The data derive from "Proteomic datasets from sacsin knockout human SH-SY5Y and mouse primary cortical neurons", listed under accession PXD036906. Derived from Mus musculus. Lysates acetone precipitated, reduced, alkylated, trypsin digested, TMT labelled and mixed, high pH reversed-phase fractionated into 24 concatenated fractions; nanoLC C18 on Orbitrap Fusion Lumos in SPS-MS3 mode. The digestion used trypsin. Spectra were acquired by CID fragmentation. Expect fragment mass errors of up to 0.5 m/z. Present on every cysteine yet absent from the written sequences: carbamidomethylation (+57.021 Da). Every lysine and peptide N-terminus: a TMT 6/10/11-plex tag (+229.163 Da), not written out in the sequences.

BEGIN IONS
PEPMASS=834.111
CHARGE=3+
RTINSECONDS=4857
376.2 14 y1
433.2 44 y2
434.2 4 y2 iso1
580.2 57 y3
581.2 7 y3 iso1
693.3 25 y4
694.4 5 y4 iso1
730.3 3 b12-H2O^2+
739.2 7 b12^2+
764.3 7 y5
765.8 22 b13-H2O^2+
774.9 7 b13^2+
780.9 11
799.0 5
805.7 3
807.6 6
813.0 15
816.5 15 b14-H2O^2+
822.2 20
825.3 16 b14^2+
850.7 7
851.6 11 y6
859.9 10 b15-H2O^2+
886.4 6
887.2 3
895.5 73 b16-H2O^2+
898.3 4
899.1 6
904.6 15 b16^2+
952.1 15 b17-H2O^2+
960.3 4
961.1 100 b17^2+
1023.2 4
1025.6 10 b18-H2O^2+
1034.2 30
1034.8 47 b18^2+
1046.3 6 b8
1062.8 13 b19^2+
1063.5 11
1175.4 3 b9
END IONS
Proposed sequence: ATLSDSEIETNSATSAIFGK
Probability correct: 99%
Alternative assignments: nothing close
PTMs: only the fixed ones; Explained intensity: 80%; Cleavages seen: 10 of 19; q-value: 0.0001; From protein: MAP kinase-activating death domain protein (Madd, Q80U28); Organism: Mus musculus